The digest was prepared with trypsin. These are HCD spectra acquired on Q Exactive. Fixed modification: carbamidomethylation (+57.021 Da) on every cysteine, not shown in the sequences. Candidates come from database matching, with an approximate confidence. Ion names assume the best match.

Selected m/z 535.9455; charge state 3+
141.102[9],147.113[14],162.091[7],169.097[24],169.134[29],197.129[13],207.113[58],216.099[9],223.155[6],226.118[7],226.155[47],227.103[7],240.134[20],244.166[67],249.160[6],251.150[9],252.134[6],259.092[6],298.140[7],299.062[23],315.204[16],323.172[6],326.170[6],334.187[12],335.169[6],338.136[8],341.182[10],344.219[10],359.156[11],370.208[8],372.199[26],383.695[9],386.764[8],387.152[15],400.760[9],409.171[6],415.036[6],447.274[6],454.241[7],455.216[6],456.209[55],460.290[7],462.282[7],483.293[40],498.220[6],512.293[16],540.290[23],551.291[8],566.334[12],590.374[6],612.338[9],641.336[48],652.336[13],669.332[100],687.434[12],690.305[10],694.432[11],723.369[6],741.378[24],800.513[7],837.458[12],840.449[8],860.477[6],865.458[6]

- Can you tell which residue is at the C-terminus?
  Lysine (K).

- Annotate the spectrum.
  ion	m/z
y1 +K	147.113
y2 +P	244.166
y3 +A	315.204
y5 +PA	483.293
y6 +E	612.338
y7 +E	741.378
y8 +V	840.449
b2 +SQ	216.099
b3 +R	372.199
b5 +PA	540.290
b6 +E	669.332
b6++	335.169
b7++ +P	383.695
b8 +V	865.458
y2-H2O	226.155
y7-H2O	723.369
a5	512.293
a6	641.336
a8	837.458
PAA internal	240.134
PAE internal	298.140
EPV internal	326.170
RPAE internal	454.241
EPVE internal	455.216

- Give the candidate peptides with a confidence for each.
  SQRPAEPVEEPAAPK
Chance of being right: 99%

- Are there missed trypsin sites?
  No missed cleavages.

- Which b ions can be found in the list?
  b2, b3, b5, b6, b7 and b8.

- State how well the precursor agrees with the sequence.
  The m/z should be 535.9459 in theory, so the error is -0.7 ppm.